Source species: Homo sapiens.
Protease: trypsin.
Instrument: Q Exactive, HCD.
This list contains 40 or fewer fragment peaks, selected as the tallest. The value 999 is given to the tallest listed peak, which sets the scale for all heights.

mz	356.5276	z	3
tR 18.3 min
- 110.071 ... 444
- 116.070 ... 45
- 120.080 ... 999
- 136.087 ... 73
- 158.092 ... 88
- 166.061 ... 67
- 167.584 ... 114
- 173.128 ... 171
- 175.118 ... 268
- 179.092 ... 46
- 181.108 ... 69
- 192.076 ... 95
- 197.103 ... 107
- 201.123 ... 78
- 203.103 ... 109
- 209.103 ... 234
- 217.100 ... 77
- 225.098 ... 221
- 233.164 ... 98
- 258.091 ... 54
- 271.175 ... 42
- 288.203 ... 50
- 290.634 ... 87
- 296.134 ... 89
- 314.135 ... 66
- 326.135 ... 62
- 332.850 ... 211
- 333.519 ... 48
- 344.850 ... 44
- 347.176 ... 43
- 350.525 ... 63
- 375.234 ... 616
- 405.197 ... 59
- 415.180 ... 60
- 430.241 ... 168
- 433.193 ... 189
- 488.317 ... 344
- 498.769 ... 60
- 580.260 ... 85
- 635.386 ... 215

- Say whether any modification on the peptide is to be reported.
  No modification to report.

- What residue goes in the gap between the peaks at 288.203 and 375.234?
  The residue mass of serine (S) is 87.032, which matches the gap of 87.031.

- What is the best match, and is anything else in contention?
  AHSHFISLR, probability 99%

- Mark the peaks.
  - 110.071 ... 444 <imm. H>
- 116.070 ... 45 <?>
- 120.080 ... 999 <imm. F>
- 136.087 ... 73 <?>
- 158.092 ... 88 <y1-NH3>
- 166.061 ... 67 <?>
- 167.584 ... 114 <?>
- 173.128 ... 171 <internal-IS-CO>
- 175.118 ... 268 <y1>
- 179.092 ... 46 <?>
- 181.108 ... 69 <a2>
- 192.076 ... 95 <?>
- 197.103 ... 107 <internal-HS-CO>
- 201.123 ... 78 <internal-IS>
- 203.103 ... 109 <?>
- 209.103 ... 234 <b2>
- 217.100 ... 77 <b4++>
- 225.098 ... 221 <internal-HS>
- 233.164 ... 98 <?>
- 258.091 ... 54 <?>
- 271.175 ... 42 <y2-NH3>
- 288.203 ... 50 <y2>
- 290.634 ... 87 <b5++>
- 296.134 ... 89 <b3>
- 314.135 ... 66 <?>
- 326.135 ... 62 <?>
- 332.850 ... 211 <y8+++>
- 333.519 ... 48 <?>
- 344.850 ... 44 <?>
- 347.176 ... 43 <b6++>
- 350.525 ... 63 <precursor-H2O+++>
- 375.234 ... 616 <y3>
- 405.197 ... 59 <a4>
- 415.180 ... 60 <b4-H2O>
- 430.241 ... 168 <y7++>
- 433.193 ... 189 <b4>
- 488.317 ... 344 <y4>
- 498.769 ... 60 <y8++>
- 580.260 ... 85 <b5>
- 635.386 ... 215 <y5>